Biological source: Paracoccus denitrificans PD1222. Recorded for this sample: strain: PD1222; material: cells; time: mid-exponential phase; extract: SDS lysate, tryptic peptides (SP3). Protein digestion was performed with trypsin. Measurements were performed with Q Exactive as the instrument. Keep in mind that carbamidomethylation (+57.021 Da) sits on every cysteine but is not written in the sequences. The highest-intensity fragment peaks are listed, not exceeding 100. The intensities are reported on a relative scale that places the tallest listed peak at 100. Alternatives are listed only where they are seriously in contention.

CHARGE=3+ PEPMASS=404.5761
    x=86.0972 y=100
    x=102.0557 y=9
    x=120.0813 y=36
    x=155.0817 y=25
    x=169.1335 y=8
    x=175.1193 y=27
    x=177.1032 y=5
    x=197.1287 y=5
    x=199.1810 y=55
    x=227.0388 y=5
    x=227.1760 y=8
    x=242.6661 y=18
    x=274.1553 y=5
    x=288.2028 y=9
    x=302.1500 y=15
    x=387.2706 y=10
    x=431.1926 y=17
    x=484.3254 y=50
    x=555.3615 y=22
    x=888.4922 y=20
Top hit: LIPGFEAPVLR (0.99)
Modified residues: none
Precursor mass error: -0.8 ppm
Share of listed intensity explained: 97%
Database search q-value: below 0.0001
Protein match: Glutamine synthetase (Pden_4462, A1BAI2)
Residues: 322-332
Neutral mass: 1210.706 Da
Order taken from the database: G4-E6
Matched peaks: imm(L/I) 86.0972, imm(E) 102.0557, imm(F) 120.0813, PG internal 155.0817, PV-CO internal 169.1335, y(1) 175.1193, PV internal 197.1287, a(2) 199.1810, b(2) 227.1760, y(4) 2+ 242.6661, y(2) 288.2028, PGF internal 302.1500, y(3) 387.2706, PGFE internal 431.1926, y(4) 484.3254, y(5) 555.3615, y(8) 888.4922